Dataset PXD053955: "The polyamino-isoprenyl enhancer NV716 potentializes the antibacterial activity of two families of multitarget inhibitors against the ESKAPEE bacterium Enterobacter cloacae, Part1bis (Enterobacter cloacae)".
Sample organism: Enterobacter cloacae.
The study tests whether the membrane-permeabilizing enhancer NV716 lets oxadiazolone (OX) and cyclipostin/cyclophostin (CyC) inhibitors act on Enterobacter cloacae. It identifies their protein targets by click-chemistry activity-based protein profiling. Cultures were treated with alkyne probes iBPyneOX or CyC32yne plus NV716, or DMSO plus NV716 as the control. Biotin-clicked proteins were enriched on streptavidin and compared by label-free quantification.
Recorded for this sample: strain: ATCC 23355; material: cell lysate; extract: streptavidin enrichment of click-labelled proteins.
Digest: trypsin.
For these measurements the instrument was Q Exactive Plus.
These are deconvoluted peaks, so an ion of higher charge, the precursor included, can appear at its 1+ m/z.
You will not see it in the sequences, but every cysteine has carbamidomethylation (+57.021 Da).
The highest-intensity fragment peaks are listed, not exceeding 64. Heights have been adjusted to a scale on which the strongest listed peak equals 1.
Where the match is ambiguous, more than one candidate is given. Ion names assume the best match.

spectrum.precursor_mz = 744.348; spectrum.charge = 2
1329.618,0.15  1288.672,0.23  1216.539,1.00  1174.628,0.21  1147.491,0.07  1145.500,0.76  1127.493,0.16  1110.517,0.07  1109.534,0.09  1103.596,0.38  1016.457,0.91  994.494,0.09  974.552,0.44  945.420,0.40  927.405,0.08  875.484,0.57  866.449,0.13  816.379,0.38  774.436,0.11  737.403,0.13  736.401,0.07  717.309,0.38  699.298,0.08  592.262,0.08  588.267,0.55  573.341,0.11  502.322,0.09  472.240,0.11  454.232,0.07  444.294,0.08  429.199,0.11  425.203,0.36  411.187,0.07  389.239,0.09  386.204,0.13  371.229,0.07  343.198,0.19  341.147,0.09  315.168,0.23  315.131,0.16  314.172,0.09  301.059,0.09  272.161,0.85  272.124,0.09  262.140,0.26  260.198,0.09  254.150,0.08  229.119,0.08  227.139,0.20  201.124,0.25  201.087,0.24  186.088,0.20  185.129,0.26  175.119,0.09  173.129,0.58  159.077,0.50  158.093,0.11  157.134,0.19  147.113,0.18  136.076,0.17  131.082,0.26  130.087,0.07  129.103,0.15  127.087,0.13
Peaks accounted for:
129.10 y1-H2O+
130.09 y1-NH3+
131.08 a2+
136.08 immonium Y
147.11 y1+
157.13 int. AL-CO
159.08 b2+
185.13 int. AL
201.09 int. AE
201.12 int. EV-CO
229.12 int. EV
254.15 b3-H2O+
262.14 y2+
272.12 int. AEA
272.16 b3+
314.17 int. LAE
343.20 b4+
425.20 y3+
429.20 int. EAEV
454.23 b5-H2O+
472.24 b5+
588.27 y4+
699.30 y5-H2O+
717.31 y5+
816.38 y6+
927.41 y7-H2O+
945.42 y7+
1016.46 y8+
1127.49 y9-H2O+
1145.50 y9+
1216.54 y10+
1329.62 y11+
Putative peptide: SALAEAEVEYYDK [0.99]
Intensity explained: 64% | Cleavages seen: 11 of 12 | Protein match: Isoleucine--tRNA ligase (ileS, A0A7H8U9I7) | Species: Enterobacter cloacae | Neutral mass: 1486.681 Da | Stretches of unproven order: S1-A2